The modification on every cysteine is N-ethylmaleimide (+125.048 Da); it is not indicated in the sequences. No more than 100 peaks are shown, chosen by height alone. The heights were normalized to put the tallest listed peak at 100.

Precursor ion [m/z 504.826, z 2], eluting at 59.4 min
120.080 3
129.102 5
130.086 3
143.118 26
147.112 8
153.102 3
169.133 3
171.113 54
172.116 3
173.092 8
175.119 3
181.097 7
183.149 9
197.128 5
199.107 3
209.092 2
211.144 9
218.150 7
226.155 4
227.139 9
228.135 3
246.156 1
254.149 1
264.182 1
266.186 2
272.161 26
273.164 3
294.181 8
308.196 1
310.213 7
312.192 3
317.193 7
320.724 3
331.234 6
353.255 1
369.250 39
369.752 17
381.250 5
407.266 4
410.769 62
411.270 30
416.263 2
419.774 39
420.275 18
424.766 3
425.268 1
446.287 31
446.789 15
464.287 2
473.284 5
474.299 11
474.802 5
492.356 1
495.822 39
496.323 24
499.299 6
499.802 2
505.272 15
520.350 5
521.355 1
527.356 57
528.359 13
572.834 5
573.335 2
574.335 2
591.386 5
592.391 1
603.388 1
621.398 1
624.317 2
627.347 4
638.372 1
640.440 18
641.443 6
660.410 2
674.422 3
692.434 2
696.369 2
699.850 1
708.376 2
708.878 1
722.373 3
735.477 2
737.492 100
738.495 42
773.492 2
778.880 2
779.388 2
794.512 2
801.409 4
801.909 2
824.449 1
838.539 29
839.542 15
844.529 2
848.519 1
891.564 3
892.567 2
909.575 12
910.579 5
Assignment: VATPLPVLAK, 99%
Chemical formula: C48H85N11O12; Share of listed intensity explained: 86%; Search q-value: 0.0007; Observed mass: 1007.637 Da; Stretches of unproven order: P6-V7
Peaks accounted for: 129.102 y(1)-H2O, 130.086 y(1)-NH3, 143.118 a(2), 147.112 y(1), 153.102 b(2)-H2O, 169.133 int. PV-CO, 171.113 b(2), 172.116 b(2)+i, 173.092 int. AT, 181.097 int. TP-H2O, 183.149 int. PL-CO, 197.128 int. PV, 199.107 int. TP, 211.144 int. PL, 218.150 y(2), 254.149 b(3)-H2O, 264.182 y(5)²⁺, 272.161 b(3), 273.164 b(3)+i, 294.181 int. TPL-H2O, 308.196 int. PLP, 310.213 int. LPV, 312.192 int. TPL, 320.724 y(6)²⁺, 331.234 y(3), 369.250 y(7)²⁺, 369.752 y(7)²⁺+i, 381.250 int. PVLA, 407.266 int. PLPV, 410.769 y(8)-H2O²⁺, 411.270 y(8)-H2O²⁺+i, 419.774 y(8)²⁺, 420.275 y(8)²⁺+i, 446.287 y(9)-H2O²⁺, 446.789 y(9)-H2O²⁺+i, 464.287 b(5)-H2O, 495.822 precursor-H2O²⁺, 496.323 precursor-H2O²⁺+i, 520.350 int. PLPVL, 521.355 int. PLPVL+i, 527.356 y(5), 528.359 y(5)+i, 591.386 int. PLPVLA, 592.391 int. PLPVLA+i, 640.440 y(6), 641.443 y(6)+i, 660.410 b(7)-H2O, 737.492 y(7), 738.495 y(7)+i, 773.492 b(8)-H2O, 838.539 y(8), 839.542 y(8)+i, 844.529 b(9)-H2O, 891.564 y(9)-H2O, 892.567 y(9)-H2O+i, 909.575 y(9), 910.579 y(9)+i

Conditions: The study covers Yarrowia lipolytica and Rhodotorula toruloides. Proteins were cut into peptides with trypsin. Acquired with HCD fragmentation.